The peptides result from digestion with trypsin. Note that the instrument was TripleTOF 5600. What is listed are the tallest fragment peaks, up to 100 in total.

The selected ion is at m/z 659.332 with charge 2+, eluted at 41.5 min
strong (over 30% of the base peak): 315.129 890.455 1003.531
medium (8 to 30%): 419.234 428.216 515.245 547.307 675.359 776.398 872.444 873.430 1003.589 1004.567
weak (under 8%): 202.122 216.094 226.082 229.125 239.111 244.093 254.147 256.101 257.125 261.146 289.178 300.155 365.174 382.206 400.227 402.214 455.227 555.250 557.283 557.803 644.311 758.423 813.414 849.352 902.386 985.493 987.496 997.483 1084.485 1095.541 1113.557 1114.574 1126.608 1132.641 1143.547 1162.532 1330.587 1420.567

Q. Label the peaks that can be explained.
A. 547.307 = y4+ | 675.359 = y5+ | 776.398 = y6+ | 890.455 = y7+ | 1003.531 = y8+ | 315.129 = b3+ | 428.216 = b4+ | 1143.547 = b10+ | 402.214 = y3-NH3+ | 872.444 = y7-H2O+ | 873.430 = y7-NH3+ | 1114.574 = y9-NH3+ | 244.093 = internal DQ | 257.125 = internal QQ

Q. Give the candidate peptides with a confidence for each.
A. ADQINTQQLMR
Confidence: 0.99

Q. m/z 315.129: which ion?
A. At m/z 315.129: b3+, corresponding to the first 3 residues (ADQ), charge 1+.